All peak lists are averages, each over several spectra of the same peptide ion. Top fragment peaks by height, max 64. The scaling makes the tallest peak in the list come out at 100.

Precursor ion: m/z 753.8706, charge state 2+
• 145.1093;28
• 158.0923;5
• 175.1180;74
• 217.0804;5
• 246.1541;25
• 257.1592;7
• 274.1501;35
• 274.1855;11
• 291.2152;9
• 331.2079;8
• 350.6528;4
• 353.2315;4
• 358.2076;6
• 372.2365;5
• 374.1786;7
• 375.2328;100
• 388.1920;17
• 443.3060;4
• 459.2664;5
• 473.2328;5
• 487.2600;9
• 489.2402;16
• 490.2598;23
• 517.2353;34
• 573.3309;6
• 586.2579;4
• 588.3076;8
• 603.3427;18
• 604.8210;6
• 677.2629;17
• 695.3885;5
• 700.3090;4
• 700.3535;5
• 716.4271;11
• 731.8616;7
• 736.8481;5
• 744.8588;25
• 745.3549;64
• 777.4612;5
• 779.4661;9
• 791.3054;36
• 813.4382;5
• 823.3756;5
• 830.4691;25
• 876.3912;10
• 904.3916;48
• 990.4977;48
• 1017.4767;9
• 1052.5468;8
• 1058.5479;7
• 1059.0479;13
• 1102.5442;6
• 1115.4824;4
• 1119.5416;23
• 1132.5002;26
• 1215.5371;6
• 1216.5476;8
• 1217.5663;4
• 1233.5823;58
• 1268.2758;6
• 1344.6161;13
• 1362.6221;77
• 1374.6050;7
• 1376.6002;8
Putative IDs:
  [iTRAQ4plex]-ENEC[Carbamidomethyl]NLIDTVR, probability 99%
Modified residues: an iTRAQ 4-plex tag on the N-terminus and carbamidomethylation on C4
Calculated mass: 1505.7266 Da
Intensity explained: 70%
Bonds covered: 10 of 10
Stretches of unproven order: none
Matched peaks: 145.1093 is tag ion | 158.0923 is y(1)-NH3 | 175.1180 is y(1) | 217.0804 is internal DT | 246.1541 is a(1) | 257.1592 is y(2)-NH3 | 274.1501 is b(1) | 274.1855 is y(2) | 358.2076 is y(3)-NH3 | 375.2328 is y(3) | 388.1920 is b(2) | 473.2328 is y(4)-NH3 | 489.2402 is a(3) | 490.2598 is y(4) | 517.2353 is b(3) | 603.3427 is y(5) | 677.2629 is b(4) | 716.4271 is y(6) | 744.8588 is p-H2O++ | 745.3549 is p-NH3++ | 791.3054 is b(5) | 813.4382 is y(7)-NH3 | 830.4691 is y(7) | 876.3912 is a(6) | 904.3916 is b(6) | 990.4977 is y(8) | 1017.4767 is b(7) | 1115.4824 is b(8)-NH3 | 1119.5416 is y(9) | 1132.5002 is b(8) | 1215.5371 is b(9)-H2O | 1216.5476 is b(9)-H2O iso1 | 1217.5663 is b(9)-H2O iso2

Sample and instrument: The material is from Plasmodium falciparum. Tandem mass spectra were obtained by HCD.